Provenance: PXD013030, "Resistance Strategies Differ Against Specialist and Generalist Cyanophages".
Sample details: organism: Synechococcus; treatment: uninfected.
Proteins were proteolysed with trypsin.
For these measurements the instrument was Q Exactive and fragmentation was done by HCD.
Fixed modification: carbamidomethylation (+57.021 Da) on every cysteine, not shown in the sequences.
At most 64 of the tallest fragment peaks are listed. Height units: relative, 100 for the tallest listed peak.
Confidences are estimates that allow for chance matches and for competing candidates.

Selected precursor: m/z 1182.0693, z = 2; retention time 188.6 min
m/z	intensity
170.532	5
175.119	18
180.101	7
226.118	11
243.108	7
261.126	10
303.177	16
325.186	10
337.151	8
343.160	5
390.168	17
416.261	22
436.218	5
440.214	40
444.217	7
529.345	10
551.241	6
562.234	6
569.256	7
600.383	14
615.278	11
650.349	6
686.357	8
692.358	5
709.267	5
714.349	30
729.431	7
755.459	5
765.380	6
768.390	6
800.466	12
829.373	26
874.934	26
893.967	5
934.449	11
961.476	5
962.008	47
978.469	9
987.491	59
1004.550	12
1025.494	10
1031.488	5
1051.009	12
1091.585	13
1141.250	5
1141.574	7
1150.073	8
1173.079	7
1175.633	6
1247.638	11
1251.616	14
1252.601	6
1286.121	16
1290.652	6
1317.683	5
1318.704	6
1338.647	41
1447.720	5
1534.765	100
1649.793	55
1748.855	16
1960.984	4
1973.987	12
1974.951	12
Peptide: LM(ox)EPQVDPVSCSGFAEAIIQR
Confidence: 0.99
Modified residues: oxidation on M2
Precursor error: -2.4 ppm
Share of listed intensity explained: 71%
Backbone bonds with an ion: 16 of 20
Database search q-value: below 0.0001
Annotation: 175.119: y1, 303.177: y2, 416.261: y3, 529.345: y4, 600.383: y5, 729.431: y6, 800.466: y7, 1004.550: y9, 1091.585: y10, 1251.616: y11, 1338.647: y12, 1534.765: y14, 1649.793: y15, 1748.855: y16, 874.934: y16(2+), 1973.987: y18, 987.491: y18(2+), 261.126: b2, 390.168: b3, 615.278: b5, 714.349: b6, 829.373: b7, 1025.494: b9, 650.349: b6-64, 765.380: b7-64, 686.357: a6, 1150.073: precursor-64(2+), 226.118: internal PQ, 325.186: internal PQV, 343.160: internal QVD, 440.214: internal PQVD